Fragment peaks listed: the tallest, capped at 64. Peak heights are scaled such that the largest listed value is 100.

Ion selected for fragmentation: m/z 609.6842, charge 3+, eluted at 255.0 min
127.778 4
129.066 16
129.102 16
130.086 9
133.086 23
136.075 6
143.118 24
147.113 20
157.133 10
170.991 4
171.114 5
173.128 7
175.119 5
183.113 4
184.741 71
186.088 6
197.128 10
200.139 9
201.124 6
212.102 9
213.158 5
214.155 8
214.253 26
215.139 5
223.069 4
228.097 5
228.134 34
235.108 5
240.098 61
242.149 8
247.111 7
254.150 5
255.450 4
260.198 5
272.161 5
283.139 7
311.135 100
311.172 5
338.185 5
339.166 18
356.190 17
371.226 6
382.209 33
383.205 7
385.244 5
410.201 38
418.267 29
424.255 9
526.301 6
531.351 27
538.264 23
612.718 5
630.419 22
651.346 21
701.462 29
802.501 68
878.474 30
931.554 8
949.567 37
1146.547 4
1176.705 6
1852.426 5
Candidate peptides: {"[Gln->pyro-Glu]-QQAVQLNIFTAVLSALK": 0.99}
Modified residues: cyclisation to pyroglutamate on the N-terminus
Elemental formula: C84H139N21O24
Calculated monoisotopic mass: 1826.0302 Da
Protein: HEAT repeat-containing protein 5B (HEATR5B, Q9P2D3)
Residues: 819-835
Taxon: Homo sapiens
Residues whose order the peaks leave open: Q1-Q2, N7-I8, S14-A15
Marked peaks:
- 129.102: y1-H2O
- 130.086: y1-NH3
- 143.118: int(AV-CO)
- 147.113: y1
- 171.114: int(AV)
- 200.139: int(VQ-CO)
- 201.124: y4-NH3++
- 212.102: a2
- 213.158: int(VL)
- 214.155: int(QL-CO)
- 223.069: b2-NH3
- 228.134: int(VQ)
- 240.098: b2
- 242.149: int(QL)
- 254.150: int(TAV-H2O)
- 260.198: y2
- 272.161: int(TAV)
- 283.139: a3
- 311.135: b3
- 356.190: int(QLN)
- 382.209: a4
- 385.244: int(TAVL)
- 410.201: b4
- 418.267: y4
- 531.351: y5
- 538.264: b5
- 630.419: y6
- 651.346: b6
- 701.462: y7
- 802.501: y8
- 878.474: b8
- 931.554: y9-H2O
- 949.567: y9
- 1176.705: y11

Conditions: Sampled organism(s): Homo sapiens. Sample conditions: material: high-grade serous ovarian tumour tissue; clinical group: high-grade serous ovarian cancer. Cleaved with trypsin. Ion dissociation was performed by HCD.